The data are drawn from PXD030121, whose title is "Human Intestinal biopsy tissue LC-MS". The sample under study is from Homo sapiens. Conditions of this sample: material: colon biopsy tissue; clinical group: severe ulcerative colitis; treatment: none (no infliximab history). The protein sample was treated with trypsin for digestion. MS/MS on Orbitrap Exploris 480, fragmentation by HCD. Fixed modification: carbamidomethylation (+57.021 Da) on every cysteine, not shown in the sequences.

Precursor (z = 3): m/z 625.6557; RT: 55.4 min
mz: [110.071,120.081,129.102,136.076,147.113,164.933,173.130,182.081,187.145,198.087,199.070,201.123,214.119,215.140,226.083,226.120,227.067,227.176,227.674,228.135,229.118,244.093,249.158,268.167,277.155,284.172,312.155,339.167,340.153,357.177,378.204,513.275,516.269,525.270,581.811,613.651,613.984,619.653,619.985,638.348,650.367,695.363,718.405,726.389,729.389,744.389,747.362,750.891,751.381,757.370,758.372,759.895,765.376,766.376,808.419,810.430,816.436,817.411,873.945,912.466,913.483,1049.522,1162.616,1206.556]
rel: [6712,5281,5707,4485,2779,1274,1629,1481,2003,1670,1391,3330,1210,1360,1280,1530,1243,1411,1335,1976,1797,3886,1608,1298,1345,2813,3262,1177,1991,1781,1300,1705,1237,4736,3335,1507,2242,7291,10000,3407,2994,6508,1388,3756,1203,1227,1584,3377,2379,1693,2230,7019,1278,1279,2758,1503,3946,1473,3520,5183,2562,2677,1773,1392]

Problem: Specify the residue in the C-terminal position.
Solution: Lysine (K).

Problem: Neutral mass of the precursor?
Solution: From (m/z − 1.00728) × 3 we get 1873.945 Da.

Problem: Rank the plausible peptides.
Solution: QDIENILHWNVTQHK
Estimated probability: 0.99

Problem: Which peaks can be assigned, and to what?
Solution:
imm. H 110.071
y1-H2O+ 129.102
y1+ 147.113
int. VT-CO 173.130
int. VT 201.123
int. NV 214.119
b2-H2O+ 226.083
b2-NH3+ 227.067
int. IL 227.176
int. NI 228.135
int. DI 229.118
b2+ 244.093
y2+ 284.172
b3-H2O+ 339.167
b3-NH3+ 340.153
b3+ 357.177
y4+ 513.275
y8-H2O++ 516.269
y8++ 525.270
y9++ 581.811
precursor-H2O+++ 619.653
precursor-NH3+++ 619.985
y10++ 638.348
y11++ 695.363
y6+ 726.389
y12-H2O++ 750.891
y12-NH3++ 751.381
y12++ 759.895
b7-H2O+ 808.419
y13++ 816.436
y14++ 873.945
y7+ 912.466
y8+ 1049.522
y9+ 1162.616

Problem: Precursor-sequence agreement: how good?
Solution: The calculated m/z is 625.6551, so the error is +0.9 ppm.

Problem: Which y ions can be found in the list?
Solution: y1, y2, y4, y6, y7, y8, y9, y10, y11, y12, y13 and y14.

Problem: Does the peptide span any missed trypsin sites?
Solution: No site was missed.